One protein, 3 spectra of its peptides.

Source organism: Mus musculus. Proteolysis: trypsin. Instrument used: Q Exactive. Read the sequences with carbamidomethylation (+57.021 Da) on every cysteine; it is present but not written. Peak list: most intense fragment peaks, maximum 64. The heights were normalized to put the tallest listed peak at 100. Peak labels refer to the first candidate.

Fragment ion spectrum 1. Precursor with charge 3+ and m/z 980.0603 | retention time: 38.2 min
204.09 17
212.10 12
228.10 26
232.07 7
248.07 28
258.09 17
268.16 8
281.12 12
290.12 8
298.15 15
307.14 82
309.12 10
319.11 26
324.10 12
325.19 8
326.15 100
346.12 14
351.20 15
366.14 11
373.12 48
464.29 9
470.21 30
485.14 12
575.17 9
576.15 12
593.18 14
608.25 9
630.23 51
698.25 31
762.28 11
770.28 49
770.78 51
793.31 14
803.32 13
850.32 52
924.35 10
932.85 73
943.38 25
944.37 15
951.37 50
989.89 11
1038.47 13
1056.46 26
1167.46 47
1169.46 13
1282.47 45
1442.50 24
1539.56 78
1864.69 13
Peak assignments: y2 +CK = 307.14, y3 +Y = 470.21, y4 +C = 630.23, y5 +Y = 793.31, y6 +G = 850.32, y7 +T = 951.37, y10 +DSE = 1282.47, y11 +C = 1442.50, y12 +P = 1539.56, y12(2+) = 770.28, y16 = 1864.69, y16(2+) = 932.85, b2 +SC = 248.07, b3 +A = 319.11, b5 +CN = 593.18, b7 +PL = 803.32, y2-17 = 290.12, b5-18 = 575.17, b5-17 = 576.15, b9-18 = 943.38, b10-18 = 1056.46, int. NP = 212.10, int. CA = 232.07, int. PC = 258.09, int. YC = 324.10, int. NPL = 325.19, int. PGGN = 326.15, int. ACN = 346.12, int. PCD = 373.12, y12(2+) 13C = 770.78
Candidates, best first:
1. SCACNPLGTIPGGNPCDSETGYCYCK - very high, 99%

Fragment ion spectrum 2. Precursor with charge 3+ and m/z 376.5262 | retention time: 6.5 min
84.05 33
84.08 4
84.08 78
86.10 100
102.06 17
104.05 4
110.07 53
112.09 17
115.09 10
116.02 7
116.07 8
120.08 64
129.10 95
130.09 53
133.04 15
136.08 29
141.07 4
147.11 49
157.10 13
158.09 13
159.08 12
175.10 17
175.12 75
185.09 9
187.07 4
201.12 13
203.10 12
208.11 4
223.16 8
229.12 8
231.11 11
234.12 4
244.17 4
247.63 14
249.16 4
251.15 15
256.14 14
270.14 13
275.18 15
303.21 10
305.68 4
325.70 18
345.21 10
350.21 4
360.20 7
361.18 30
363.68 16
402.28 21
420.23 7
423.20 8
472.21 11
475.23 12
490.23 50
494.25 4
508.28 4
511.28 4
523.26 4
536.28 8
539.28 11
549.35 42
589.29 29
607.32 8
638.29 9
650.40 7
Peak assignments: y1 +R = 175.12, y3 +GE = 361.18, y4 +E = 490.23, y5 +V = 589.29, y6(2+) +H = 363.68, y7(2+) +L = 420.23, b4 = 539.28, b4(2+) = 270.14, y1-17 = 158.09, y4-18 = 472.21, a1 = 133.04, a4 = 511.28, int. HVEG = 423.20, immonium E-18 = 84.05, immonium K-17 = 84.08, immonium L/I = 86.10, immonium E = 102.06, immonium H = 110.07, immonium R-17 = 112.09
Candidates, best first:
1. CKLHVEGER - very high, 98%

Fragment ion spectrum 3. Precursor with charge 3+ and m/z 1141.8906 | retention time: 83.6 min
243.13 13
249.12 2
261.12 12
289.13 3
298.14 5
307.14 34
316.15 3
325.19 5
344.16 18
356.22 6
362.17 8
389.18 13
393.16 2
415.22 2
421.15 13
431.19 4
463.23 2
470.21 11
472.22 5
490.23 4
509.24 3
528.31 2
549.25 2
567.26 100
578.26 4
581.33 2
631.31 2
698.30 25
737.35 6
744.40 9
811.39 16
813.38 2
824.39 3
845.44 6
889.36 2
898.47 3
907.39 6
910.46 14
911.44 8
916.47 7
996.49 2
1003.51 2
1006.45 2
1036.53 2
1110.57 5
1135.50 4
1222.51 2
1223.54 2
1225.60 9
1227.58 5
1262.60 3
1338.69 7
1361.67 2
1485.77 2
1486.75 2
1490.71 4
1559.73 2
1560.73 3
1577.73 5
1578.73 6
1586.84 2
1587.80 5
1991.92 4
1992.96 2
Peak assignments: y2 +CK = 307.14, y3 +Y = 470.21, y4 +P = 567.26, y5 +M = 698.30, y6 +L = 811.39, y7 +V = 910.46, y9 +SL = 1110.57, y10 +D = 1225.60, y11 +I = 1338.69, y12 +F = 1485.77, b2 +LE = 243.13, b3 +L = 356.22, b5 +PQ = 581.33, b6 +Y = 744.40, b7 +T = 845.44, b8 +A = 916.47, b9 +S = 1003.51, b12 +GSD = 1262.60, b13 +V = 1361.67, b14 +E = 1490.71, b15 +S = 1577.73, y2-18 = 289.13, b8-18 = 898.47, b15-18 = 1559.73, b15-17 = 1560.73, int. TF = 249.12, int. PY = 261.12, int. VES-18 = 298.14, int. VES = 316.15, int. PYT-18 = 344.16, int. PYT = 362.17, int. PQY = 389.18, int. PYC = 421.15, int. PQYT = 490.23, int. PYTF = 509.24, int. PYTFID = 737.35, b15 13C = 1578.73
Candidates, best first:
1. LELPQYTASGSDVESPYTFIDSLVLMPYCK - very high, 99%

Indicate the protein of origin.
Laminin subunit beta-1 (Lamb1, P02469).